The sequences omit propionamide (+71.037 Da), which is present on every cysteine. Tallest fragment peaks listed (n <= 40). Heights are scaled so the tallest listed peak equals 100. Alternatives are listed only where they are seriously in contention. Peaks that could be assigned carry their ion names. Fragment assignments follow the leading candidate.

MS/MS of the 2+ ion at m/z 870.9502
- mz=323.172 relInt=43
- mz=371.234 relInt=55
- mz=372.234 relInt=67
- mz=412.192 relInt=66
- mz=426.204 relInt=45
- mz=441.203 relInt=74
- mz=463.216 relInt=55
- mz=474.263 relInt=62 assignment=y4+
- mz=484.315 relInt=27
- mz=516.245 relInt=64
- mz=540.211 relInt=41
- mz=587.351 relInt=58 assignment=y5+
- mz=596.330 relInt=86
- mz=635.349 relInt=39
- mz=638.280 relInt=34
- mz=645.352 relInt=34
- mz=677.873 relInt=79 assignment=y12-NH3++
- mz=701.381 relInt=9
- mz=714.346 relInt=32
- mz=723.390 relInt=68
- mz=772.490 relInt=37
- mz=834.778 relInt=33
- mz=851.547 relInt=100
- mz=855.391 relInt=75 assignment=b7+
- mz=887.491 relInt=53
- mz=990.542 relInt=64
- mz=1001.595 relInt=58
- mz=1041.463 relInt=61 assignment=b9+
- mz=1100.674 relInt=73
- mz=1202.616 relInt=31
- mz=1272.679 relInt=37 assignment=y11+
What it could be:
1) (-17.03)-QEEVCVIDALLADIR 90%
Modified residues: cyclisation to pyroglutamate on the N-terminus | Calculated monoisotopic mass: 1739.8764 Da | Bonds covered: 5 of 14 | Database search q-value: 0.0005 | From protein: Inverted formin-2 (INF2, Q27J81)

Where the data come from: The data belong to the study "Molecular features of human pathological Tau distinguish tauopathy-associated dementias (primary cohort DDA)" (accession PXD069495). This one is from Homo sapiens. Sample details: material: cerebral cortex; clinical group: Alzheimer disease; extract: sarkosyl-insoluble fraction. Digestion was done with trypsin. Analysis was carried out on timsTOF Pro.